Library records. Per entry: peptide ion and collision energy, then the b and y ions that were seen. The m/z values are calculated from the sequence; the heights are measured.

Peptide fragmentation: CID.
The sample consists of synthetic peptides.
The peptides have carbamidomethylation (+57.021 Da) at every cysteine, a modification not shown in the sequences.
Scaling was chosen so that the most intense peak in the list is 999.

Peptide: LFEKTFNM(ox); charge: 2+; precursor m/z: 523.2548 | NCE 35
BEGIN PEAKS
785.3498   999 <y6>
261.1598   350 <b2>
656.3073   200 <y5>
466.7128   110 <y7 2+>
880.4564   100 <b7>
280.0962   80 <y2>
390.2024   80 <b3>
766.4134   80 <b6>
932.4182   70 <y7>
166.0532   40 <y1>
427.1646   40 <y3>
619.3450   30 <b5>
END PEAKS

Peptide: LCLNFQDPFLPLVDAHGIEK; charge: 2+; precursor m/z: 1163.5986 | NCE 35
BEGIN PEAKS
1435.7944   999 <y13>
1078.5891   649 <y10>
1550.8213   210 <y14>
891.4029   180 <b7>
1135.5240   170 <b9>
1248.6082   160 <b10>
1191.6732   130 <y11>
654.3569   90 <y6>
769.3839   70 <y7>
775.9143   70 <y14 2+>
970.4993   70 <y17 2+>
1027.0413   70 <y18 2+>
1090.5459   60 <b19 2+>
1557.8134   60 <b13>
1678.8799   60 <y15>
913.4778   50 <y16 2+>
1107.0566   50 <y19 2+>
1338.7416   50 <y12>
446.2609   40 <y4>
501.2490   40 <b4>
583.3198   40 <y5>
648.3174   40 <b5>
868.4523   40 <y8>
969.4825   40 <b17 2+>
1825.9484   30 <y16>
1880.9364   30 <b16>
669.8745   20 <y12 2+>
839.9436   20 <y15 2+>
981.5364   20 <y9>
988.4557   20 <b8>
1026.0245   20 <b18 2+>
1345.6609   20 <b11>
1458.7450   20 <b12>
387.2061   10 <b3>
718.4008   10 <y13 2+>
1672.8403   10 <b14>
END PEAKS

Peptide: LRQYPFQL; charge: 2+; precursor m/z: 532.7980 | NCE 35
BEGIN PEAKS
467.2507   999 <b7 2+>
561.3143   280 <b4>
504.2816   230 <y4>
805.4355   140 <b6>
403.2214   60 <b6 2+>
260.1605   50 <y2>
933.4941   40 <b7>
270.1924   20 <b2>
329.6872   20 <b5 2+>
398.2510   20 <b3>
476.2560   20 <y7 2+>
658.3671   20 <b5>
667.3450   20 <y5>
795.4036   20 <y6>
407.2289   10 <y3>
END PEAKS

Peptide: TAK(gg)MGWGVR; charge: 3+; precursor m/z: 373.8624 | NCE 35
BEGIN PEAKS
474.2476   999 <y7 2+>
331.2088   979 <y3>
395.1892   380 <b6 2+>
574.3096   290 <y5>
259.1477   270 <y4 2+>
173.0921   260 <b2>
517.2881   260 <y4>
274.1874   180 <y2>
353.1787   170 <y6 2+>
287.6584   130 <y5 2+>
509.7662   110 <y8 2+>
415.2299   100 <b3>
603.2919   100 <b5>
546.2704   90 <b4>
302.1496   80 <b5 2+>
175.1190   50 <y1>
473.2342   40 <b8 2+>
423.7000   30 <b7 2+>
166.1080   20 <y3 2+>
208.1186   20 <b3 2+>
705.3501   20 <y6>
789.3712   10 <b6>
END PEAKS

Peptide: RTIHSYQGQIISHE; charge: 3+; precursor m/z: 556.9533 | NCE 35
BEGIN PEAKS
508.2990   999 <b4>
783.3995   749 <y7>
443.7301   639 <b7 2+>
536.2701   549 <b9 2+>
371.2401   529 <b3>
592.8122   450 <b10 2+>
485.2354   390 <y4>
649.8098   340 <y11 2+>
372.1514   330 <y3>
598.3195   310 <y5>
298.1692   290 <b5 2+>
472.2408   270 <b8 2+>
758.3944   250 <b6>
761.3997   230 <b13 2+>
254.6532   210 <b4 2+>
595.3311   210 <b5>
911.4581   210 <y8>
379.7008   200 <b6 2+>
692.8702   170 <b12 2+>
285.1194   160 <y2>
726.3781   120 <y6>
456.2327   90 <y8 2+>
537.7643   70 <y9 2+>
581.2804   70 <y10 2+>
1074.5215   60 <y9>
299.6634   50 <y5 2+>
886.4530   50 <b7>
1161.5535   50 <y10>
258.1561   30 <b2>
943.4744   30 <b8>
1071.5330   30 <b9>
186.5793   20 <y3 2+>
363.6927   20 <y6 2+>
706.3519   20 <y12 2+>
756.8757   20 <y13 2+>
243.1214   10 <y4 2+>
392.2034   10 <y7 2+>
END PEAKS

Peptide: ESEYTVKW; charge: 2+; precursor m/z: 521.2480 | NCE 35
BEGIN PEAKS
333.1921   999 <y2>
205.0972   613 <y1>
533.3082   568 <y4>
432.2605   340 <y3>
837.3989   272 <b7>
696.3715   216 <y5>
709.3039   148 <b6>
419.2031   136 <b7 2+>
825.4141   79 <y6>
413.2107   57 <y6 2+>
346.1245   45 <b3>
509.1878   45 <b4>
217.0819   34 <b2>
456.7267   34 <y7 2+>
348.6894   23 <y5 2+>
610.2355   23 <b5>
912.4462   23 <y7>
END PEAKS

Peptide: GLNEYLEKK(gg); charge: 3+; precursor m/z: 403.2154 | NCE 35
BEGIN PEAKS
519.2667   999 <y7 2+>
171.1128   100 <b2>
462.2453   50 <y6 2+>
518.2933   50 <y3>
794.4407   50 <y5>
631.3774   30 <y4>
261.1557   20 <y1>
389.2507   20 <y2>
316.1923   10 <y4 2+>
END PEAKS

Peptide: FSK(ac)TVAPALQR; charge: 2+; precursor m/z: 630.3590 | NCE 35
BEGIN PEAKS
655.3886   999 <y6>
584.3515   799 <y5>
855.5047   390 <y8>
754.4570   340 <y7>
513.3087   290 <y9 2+>
605.3293   230 <b5>
387.2133   200 <b7 2+>
676.3665   160 <b6>
506.2609   140 <b4>
405.2133   130 <b3>
556.8248   70 <y10 2+>
773.4192   60 <b7>
303.1775   40 <y2>
416.2616   40 <y3>
422.7318   40 <b8 2+>
1085.5990   40 <b10>
487.2987   30 <y4>
543.3031   30 <b10 2+>
377.7321   20 <y7 2+>
428.2560   20 <y8 2+>
844.4564   20 <b8>
957.5404   20 <b9>
1025.6102   10 <y9>
END PEAKS